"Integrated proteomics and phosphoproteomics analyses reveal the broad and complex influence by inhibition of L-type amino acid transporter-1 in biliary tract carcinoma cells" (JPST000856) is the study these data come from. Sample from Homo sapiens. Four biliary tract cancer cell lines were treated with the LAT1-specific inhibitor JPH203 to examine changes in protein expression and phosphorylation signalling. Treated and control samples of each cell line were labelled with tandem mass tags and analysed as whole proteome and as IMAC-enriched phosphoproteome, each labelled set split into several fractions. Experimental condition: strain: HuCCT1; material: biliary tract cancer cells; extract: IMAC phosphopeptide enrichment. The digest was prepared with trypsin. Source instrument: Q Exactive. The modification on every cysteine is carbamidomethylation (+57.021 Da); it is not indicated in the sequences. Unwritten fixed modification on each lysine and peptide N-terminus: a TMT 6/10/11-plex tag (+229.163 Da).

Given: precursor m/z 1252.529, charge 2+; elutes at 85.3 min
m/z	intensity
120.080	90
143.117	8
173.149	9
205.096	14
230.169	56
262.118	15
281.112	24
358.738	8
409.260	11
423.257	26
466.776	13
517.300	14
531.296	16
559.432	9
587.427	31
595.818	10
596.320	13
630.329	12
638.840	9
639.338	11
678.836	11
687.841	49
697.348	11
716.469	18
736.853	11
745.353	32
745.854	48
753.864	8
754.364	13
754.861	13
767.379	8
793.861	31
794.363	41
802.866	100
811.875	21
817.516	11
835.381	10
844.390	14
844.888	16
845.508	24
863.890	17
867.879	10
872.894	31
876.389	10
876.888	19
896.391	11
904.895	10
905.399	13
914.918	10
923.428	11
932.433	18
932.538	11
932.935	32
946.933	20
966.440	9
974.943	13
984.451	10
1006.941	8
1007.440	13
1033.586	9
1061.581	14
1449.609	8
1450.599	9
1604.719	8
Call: KEESEES[Phospho]DDDM[Oxidation]GFGLFD - secure
Modified residues: phosphorylation on S7 and oxidation on M11; Elemental formula: C97[13C]8H157N20[15N]2O44PS; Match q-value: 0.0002
Assigned peaks:
120.080	90	Imm-F
143.117	8	unknown
173.149	9	unknown
205.096	14	unknown
230.169	56	whole tag
262.118	15	internal GFG
281.112	24	y2+
358.738	8	unknown
409.260	11	unknown
423.257	26	unknown
466.776	13	unknown
517.300	14	unknown
531.296	16	unknown
559.432	9	a1+
587.427	31	b1+
595.818	10	unknown
596.320	13	unknown
630.329	12	unknown
638.840	9	unknown
639.338	11	unknown
678.836	11	unknown
687.841	49	b8-H3PO4++
697.348	11	unknown
716.469	18	b2+
736.853	11	unknown
745.353	32	b9-H3PO4++
745.854	48	b9-H3PO4++ iso1
753.864	8	unknown
754.364	13	unknown
754.861	13	unknown
767.379	8	unknown
793.861	31	unknown
794.363	41	unknown
802.866	100	b10-H3PO4++
811.875	21	unknown
817.516	11	a3+
835.381	10	unknown
844.390	14	unknown
844.888	16	unknown
845.508	24	b3+
863.890	17	unknown
867.879	10	unknown
872.894	31	unknown
876.389	10	b11-H3PO4++
876.888	19	b11-H3PO4++ iso1
896.391	11	unknown
904.895	10	b12-H3PO4++
905.399	13	b12-H3PO4++ iso1
914.918	10	unknown
923.428	11	unknown
932.433	18	unknown
932.538	11	b4+
932.935	32	unknown
946.933	20	unknown
966.440	9	unknown
974.943	13	unknown
984.451	10	unknown
1006.941	8	b14-H3PO4++
1007.440	13	b14-H3PO4++ iso1
1033.586	9	a5+
1061.581	14	b5+
1449.609	8	unknown
1450.599	9	unknown
1604.719	8	b10-H3PO4+